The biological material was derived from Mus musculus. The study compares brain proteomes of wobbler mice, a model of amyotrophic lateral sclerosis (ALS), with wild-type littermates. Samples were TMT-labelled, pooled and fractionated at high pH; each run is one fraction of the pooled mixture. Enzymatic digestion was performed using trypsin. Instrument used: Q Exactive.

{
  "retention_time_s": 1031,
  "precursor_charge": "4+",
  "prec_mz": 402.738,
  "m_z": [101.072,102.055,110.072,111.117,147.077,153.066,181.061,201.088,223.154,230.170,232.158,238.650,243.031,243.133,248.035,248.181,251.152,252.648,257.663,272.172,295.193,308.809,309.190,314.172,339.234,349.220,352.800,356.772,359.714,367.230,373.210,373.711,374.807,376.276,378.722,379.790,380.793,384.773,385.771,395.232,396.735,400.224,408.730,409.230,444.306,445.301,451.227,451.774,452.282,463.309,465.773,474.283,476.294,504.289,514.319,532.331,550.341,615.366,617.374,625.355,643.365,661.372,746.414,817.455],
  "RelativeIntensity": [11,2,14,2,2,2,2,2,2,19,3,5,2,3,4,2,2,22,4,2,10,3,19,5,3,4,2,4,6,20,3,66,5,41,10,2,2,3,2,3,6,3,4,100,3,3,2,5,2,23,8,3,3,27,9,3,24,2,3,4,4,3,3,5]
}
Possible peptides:
#1 [TMT6plex]-HHLEALQSSK[TMT6plex], firm, 99%
Mods: a TMT 6/10/11-plex tag on the N-terminus and a TMT 6/10/11-plex tag on K10; Share of listed intensity explained: 78%; Backbone bonds with an ion: 9 of 9; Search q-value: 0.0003; Order taken from the database: none
Assigned peaks: 376.276 is y1, 463.309 is y2, 232.158 is y2 2+, 550.341 is y3, 367.230 is b1, 504.289 is b2, 252.648 is b2 2+, 617.374 is b3, 309.190 is b3 2+, 746.414 is b4, 373.711 is b4 2+, 817.455 is b5, 409.230 is b5 2+, 465.773 is b6 2+, 445.301 is y2-H2O, 223.154 is y2-H2O 2+, 532.331 is y3-H2O, 661.372 is y4-NH3, 400.224 is b5-H2O 2+, 339.234 is a1, 476.294 is a2, 201.088 is internal-EA, 243.133 is internal-LE, 251.152 is internal-HL, 314.172 is internal-LEA, 451.227 is internal-HLEA, 101.072 is immonium Q, 102.055 is immonium E, 110.072 is immonium H, 230.170 is intact tag